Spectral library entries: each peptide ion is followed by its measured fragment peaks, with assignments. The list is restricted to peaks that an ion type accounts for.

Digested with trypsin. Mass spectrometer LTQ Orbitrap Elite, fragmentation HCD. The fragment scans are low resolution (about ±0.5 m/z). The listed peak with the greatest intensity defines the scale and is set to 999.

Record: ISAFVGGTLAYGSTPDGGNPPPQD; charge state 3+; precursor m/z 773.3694
183.20 49 b2-H2O
254.19 82 b3-H2O
262.15 39 y2
272.14 48 b3
359.18 200 y3
360.11 59 y3 M+1
391.26 87 a4
419.20 50 b4
438.26 38 y4-H2O
456.23 342 y4
457.22 81 y4 M+1
518.37 75 b5
535.29 61 y5-H2O
536.27 66 y5-NH3
553.35 999 y5
554.29 337 y5 M+1
575.38 38 b6
733.43 50 b8
828.49 52 b9-H2O
829.49 35 b9-H2O M+1
846.58 43 b9
917.57 110 b10
918.57 45 b10 M+1
993.50 183 y10
994.46 124 y10 M+1
Confidence: almost certain

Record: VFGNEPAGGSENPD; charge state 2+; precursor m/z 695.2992
213.11 29 y2-H2O
219.14 143 a2
231.07 999 y2
247.13 64 b2
304.20 21 b3
327.26 29 y3-H2O
328.09 49 y3-NH3
345.16 42 y3
418.20 23 b4
530.34 58 b5-NH3
547.38 86 b5
616.32 20 a6
715.50 39 b7
729.35 107 y8-NH3
843.45 75 y9
844.34 46 y9 M+1
916.41 27 b10
1142.48 31 b12-NH3
1159.55 47 b12
1160.68 22 b12 M+1
Confidence: almost certain

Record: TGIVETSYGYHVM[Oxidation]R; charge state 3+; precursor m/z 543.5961
136.05 153 imm(Y)
159.05 296 b2
175.08 127 y1
272.15 537 b3
322.23 106 y2
371.28 123 b4
389.84 159 y6++
421.17 125 y3
471.40 186 y7++
514.96 329 y8++
537.90 274 precursor-H2O+++
556.41 191 y9-H2O++
558.33 275 y4
565.38 931 y9++
620.95 493 y10-H2O++
629.75 503 y10++
679.57 999 y11++
721.39 187 y5
728.07 313 b13++
736.12 173 y12++
778.42 399 y6
941.51 194 y7
942.44 150 y7 M+1
1028.47 202 y8
1129.60 171 y9
1130.53 108 y9 M+1
Confidence: almost certain